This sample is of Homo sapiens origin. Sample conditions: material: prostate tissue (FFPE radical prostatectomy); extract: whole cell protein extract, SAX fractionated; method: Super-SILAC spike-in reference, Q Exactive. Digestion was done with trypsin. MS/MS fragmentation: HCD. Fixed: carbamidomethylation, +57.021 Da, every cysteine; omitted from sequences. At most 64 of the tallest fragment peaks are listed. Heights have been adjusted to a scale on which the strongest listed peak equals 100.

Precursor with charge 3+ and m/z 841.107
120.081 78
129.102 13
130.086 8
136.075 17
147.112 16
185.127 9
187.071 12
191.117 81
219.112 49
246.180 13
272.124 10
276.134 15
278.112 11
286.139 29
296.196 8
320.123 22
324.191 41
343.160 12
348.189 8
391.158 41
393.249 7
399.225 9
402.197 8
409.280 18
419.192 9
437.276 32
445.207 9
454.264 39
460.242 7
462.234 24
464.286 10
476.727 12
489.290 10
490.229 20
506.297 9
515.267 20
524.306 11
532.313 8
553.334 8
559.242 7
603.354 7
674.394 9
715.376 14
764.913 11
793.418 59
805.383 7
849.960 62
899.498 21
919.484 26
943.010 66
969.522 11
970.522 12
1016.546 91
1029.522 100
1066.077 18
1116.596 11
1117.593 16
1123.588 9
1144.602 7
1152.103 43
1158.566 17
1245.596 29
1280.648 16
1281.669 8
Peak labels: {"120.081": "imm F", "129.102": "y1-H2O", "130.086": "y1-NH3", "147.112": "y1", "191.117": "a2", "219.112": "b2", "246.180": "y2", "272.124": "internal GDV", "276.134": "b3", "320.123": "internal FGD", "391.158": "b4", "393.249": "y3", "419.192": "internal FGDV", "460.242": "y9++", "462.234": "a5", "464.286": "y4", "490.229": "b5", "515.267": "y10-H2O++", "715.376": "y13++", "764.913": "y14++", "793.418": "y15++", "805.383": "b8-H2O", "849.960": "y16++", "899.498": "y17++", "919.484": "y9", "943.010": "y18++", "1016.546": "y19++", "1029.522": "b20++", "1066.077": "y20++", "1123.588": "y21++", "1144.602": "y11", "1152.103": "y22++"}
Sequence: AFGDVFSVIGVREPQPAASEAFVK (99%)
PTMs: none | Organism: Homo sapiens | Order not fixed by the main ion series: A1-F2, R12-E13, P14-Q15, P16-E20